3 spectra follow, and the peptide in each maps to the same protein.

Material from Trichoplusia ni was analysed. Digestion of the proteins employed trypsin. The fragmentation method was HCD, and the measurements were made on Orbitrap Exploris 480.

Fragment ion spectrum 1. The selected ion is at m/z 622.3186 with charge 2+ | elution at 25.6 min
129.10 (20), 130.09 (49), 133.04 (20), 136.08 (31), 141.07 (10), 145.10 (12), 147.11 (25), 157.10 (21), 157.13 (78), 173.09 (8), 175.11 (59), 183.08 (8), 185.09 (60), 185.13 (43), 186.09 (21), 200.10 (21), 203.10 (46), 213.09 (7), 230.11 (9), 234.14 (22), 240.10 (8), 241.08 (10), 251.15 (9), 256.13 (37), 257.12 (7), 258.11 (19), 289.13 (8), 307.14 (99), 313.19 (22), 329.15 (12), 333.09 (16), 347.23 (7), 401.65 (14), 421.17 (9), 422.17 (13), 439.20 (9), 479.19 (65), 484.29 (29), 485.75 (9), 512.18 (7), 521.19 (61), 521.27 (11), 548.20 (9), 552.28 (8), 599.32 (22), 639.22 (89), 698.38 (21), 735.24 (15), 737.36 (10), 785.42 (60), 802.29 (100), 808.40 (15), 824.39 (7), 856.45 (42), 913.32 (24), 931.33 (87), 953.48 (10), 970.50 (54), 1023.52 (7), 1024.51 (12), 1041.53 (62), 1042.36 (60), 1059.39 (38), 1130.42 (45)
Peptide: TTANASVDHLSK
Confidence in the match: near certain, 99%
Assignments:
1041.53 → y10+
185.09 → b2-H2O+
785.42 → y7+
175.11 → a2+
970.50 → y9+
130.09 → y1-NH3+
203.10 → b2+
856.45 → y8+
256.13 → b3-H2O+
484.29 → y4+
147.11 → y1+
234.14 → y2+
599.32 → y5+
698.38 → y6+
129.10 → y1-H2O+
1024.51 → y10-NH3+
521.27 → y10++
953.48 → y9-NH3+
485.75 → y9++
439.20 → int(SVDH)
1023.52 → y10-H2O+
347.23 → y3+
257.12 → int(ANA)

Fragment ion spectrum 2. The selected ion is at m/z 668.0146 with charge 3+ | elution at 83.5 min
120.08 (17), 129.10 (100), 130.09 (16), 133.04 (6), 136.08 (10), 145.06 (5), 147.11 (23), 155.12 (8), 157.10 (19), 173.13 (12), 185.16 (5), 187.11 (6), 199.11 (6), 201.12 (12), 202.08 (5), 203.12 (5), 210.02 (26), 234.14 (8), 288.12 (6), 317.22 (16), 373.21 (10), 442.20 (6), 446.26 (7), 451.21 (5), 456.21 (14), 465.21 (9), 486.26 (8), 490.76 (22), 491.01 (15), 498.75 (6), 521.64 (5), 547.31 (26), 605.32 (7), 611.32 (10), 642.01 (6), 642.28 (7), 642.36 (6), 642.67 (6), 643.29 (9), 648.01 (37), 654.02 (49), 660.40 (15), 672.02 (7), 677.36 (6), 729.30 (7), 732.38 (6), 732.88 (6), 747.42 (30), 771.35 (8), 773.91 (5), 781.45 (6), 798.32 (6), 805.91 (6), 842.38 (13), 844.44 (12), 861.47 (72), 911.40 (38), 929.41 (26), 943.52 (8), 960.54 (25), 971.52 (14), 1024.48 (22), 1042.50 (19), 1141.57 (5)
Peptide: LSMSHSQASLVNSITEGIK
Confidence in the match: near certain, 99%
Assignments:
129.10 → y1-H2O+
861.47 → y8+
911.40 → b9-H2O+
747.42 → y7+
929.41 → b9+
547.31 → y5+
960.54 → y9+
147.11 → y1+
1024.48 → b10-H2O+
1042.50 → b10+
130.09 → y1-NH3+
317.22 → y3+
660.40 → y6+
456.21 → b9-H2O++
842.38 → b8+
173.13 → a2+
844.44 → y8-NH3+
201.12 → b2+
465.21 → b9++
643.29 → b6+
771.35 → b7+
943.52 → y9-NH3+
446.26 → y4+
288.12 → int(TEG)
1141.57 → b11+
202.08 → int(NS)

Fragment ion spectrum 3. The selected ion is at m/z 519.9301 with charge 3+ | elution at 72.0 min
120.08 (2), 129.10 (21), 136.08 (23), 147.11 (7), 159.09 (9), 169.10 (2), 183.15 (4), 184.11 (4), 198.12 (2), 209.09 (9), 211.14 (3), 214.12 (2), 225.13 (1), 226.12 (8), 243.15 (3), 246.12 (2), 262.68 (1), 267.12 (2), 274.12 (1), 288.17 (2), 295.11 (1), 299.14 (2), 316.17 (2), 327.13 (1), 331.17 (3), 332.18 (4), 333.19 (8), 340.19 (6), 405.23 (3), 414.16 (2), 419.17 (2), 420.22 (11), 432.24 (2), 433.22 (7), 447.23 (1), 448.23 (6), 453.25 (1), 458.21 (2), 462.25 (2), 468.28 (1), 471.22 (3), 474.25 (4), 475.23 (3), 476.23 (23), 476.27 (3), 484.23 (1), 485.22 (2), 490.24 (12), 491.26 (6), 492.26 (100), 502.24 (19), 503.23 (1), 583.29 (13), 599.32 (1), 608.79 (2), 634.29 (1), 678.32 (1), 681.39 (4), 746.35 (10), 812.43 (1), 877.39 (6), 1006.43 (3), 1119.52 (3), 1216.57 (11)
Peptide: VNKPLEMYYSWK
Confidence in the match: near certain, 99%
Assignments:
136.08 → imm. Y
129.10 → y1-H2O+
583.29 → y4+
1216.57 → y9+
420.22 → y3+
746.35 → y5+
159.09 → imm. W
333.19 → y2+
147.11 → y1+
340.19 → int(PLE)
877.39 → y6+
681.39 → b6+
1006.43 → y7+
471.22 → int(PLEM)
1119.52 → y8+
608.79 → y9++
414.16 → int(YYS)
214.12 → b2+
316.17 → y2-NH3+
468.28 → int(KPLE)
812.43 → b7+
634.29 → int(PLEMY)

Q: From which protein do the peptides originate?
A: RING-type E3 ubiquitin transferase (LOC113494849, A0A7E5VLG4).

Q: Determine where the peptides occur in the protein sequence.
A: LSMSHSQASLVNSITEGIK (126-144), TTANASVDHLSK (299-310), VNKPLEMYYSWK (363-374).

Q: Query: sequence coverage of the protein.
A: 11% (43 of 376 residues).